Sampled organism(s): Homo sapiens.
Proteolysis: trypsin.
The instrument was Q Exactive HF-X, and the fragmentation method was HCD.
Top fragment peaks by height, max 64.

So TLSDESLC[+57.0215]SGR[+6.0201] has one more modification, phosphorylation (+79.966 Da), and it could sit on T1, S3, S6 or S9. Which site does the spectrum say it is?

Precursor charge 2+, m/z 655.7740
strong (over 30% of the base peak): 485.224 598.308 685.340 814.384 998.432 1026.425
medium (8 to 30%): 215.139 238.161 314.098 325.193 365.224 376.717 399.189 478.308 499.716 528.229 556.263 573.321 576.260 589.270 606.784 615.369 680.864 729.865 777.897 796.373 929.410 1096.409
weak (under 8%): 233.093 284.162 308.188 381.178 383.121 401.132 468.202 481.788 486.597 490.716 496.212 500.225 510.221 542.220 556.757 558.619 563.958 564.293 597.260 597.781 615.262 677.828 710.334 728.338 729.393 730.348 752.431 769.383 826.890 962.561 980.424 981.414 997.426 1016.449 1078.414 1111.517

The site turns out to be S3: TLS[+79.9663]DESLC[+57.0215]SGR[+6.0201]. A modification at S3 accounts for b2 at 215.139 and y9 at 1096.409, whereas one at T1 does not. y6 at 685.340, y7 at 814.384 and y8 at 929.410 can be matched with the modification on S3, but not with it on S6. Take y4 at 485.224, y6 at 685.340 and y7 at 814.384: this evidence fits S3 and not S9.

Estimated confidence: secure
Fragment ions: 215.14 b2, 238.16 y2, 284.16 b3-98, 325.19 y3, 399.19 b4-98, 468.20 y4-17, 485.22 y4, 499.72 y9-98^2+, 528.23 b5-98, 556.26 y10-98^2+, 598.31 y5, 606.78 parent-98^2+, 615.26 b6-98, 685.34 y6, 796.37 y7-18, 814.38 y7, 929.41 y8, 998.43 y9-98, 1096.41 y9, 1111.52 y10-98